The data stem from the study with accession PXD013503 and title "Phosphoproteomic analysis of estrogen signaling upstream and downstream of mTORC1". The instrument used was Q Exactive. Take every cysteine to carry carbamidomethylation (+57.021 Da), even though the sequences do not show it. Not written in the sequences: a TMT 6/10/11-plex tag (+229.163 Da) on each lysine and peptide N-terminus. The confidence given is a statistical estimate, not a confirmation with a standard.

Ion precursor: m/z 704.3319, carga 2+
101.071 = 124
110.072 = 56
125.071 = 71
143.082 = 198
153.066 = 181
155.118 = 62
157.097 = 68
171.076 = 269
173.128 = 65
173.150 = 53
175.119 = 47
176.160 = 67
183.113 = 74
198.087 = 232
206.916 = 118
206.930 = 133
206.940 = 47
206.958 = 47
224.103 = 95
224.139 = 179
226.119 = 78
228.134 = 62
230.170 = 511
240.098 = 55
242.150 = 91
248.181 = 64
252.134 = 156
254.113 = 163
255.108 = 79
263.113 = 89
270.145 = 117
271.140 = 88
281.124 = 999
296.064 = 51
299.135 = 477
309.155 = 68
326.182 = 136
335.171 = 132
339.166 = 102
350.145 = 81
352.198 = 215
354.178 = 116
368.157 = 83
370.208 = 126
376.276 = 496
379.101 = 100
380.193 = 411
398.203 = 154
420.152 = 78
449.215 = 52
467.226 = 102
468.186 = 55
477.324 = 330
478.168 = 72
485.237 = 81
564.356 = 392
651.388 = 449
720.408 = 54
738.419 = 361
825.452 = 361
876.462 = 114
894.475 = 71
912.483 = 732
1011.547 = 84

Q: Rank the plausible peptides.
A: S(ph)ADSSMSGK
How sure: 90%

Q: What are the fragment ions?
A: 376.276 -> y1 +K; 651.388 -> y4 +MSG; 738.419 -> y5 +S; 825.452 -> y6 +S; 1011.547 -> y8 +AD; 720.408 -> y5-H2O

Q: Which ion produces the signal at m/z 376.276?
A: m/z 376.276 corresponds to y1, i.e. the last residue (K), charge 1+.

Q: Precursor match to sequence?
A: The computed m/z is 704.3332; the error is therefore -1.8 ppm.

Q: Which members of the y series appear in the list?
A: y1, y4, y5, y6 and y8.